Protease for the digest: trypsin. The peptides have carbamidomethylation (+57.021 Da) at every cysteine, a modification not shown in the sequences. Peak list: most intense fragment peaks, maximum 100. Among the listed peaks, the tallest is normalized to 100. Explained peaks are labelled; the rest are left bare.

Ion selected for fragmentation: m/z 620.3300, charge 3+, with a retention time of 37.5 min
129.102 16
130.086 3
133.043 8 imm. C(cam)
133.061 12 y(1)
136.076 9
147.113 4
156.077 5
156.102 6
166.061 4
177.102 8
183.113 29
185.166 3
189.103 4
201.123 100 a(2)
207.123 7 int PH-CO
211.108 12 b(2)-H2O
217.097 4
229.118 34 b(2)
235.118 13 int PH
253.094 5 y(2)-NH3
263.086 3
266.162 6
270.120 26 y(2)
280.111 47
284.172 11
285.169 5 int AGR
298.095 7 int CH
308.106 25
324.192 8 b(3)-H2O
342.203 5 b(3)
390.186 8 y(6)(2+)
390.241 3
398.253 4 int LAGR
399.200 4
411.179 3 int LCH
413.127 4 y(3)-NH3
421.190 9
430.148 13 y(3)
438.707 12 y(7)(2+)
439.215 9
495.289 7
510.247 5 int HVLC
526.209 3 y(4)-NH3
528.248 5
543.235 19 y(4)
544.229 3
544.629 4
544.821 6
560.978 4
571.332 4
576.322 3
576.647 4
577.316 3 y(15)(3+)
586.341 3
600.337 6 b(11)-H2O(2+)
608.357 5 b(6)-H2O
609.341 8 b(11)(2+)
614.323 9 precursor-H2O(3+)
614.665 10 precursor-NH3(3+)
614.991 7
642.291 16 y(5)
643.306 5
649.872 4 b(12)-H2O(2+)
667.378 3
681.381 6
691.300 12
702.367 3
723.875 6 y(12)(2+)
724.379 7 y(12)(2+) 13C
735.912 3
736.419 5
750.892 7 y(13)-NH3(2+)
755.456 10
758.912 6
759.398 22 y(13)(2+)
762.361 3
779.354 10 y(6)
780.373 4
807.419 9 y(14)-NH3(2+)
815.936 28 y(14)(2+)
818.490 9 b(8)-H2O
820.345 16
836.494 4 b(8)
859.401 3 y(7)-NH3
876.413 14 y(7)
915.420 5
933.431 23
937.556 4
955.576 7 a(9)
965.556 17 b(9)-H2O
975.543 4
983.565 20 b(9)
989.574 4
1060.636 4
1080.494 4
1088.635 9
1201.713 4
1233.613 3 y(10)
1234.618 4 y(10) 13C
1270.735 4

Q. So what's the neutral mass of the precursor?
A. First m/z − 1.00728, then × 3: 1857.968 Da.

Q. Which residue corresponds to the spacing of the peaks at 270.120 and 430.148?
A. gap=160.028; residue=cysteine (C) with carbamidomethylation; residue mass=160.031

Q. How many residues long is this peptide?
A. Residue count: 16.

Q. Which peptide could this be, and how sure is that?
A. EVLAGRPLFPHVLCHN (very strong)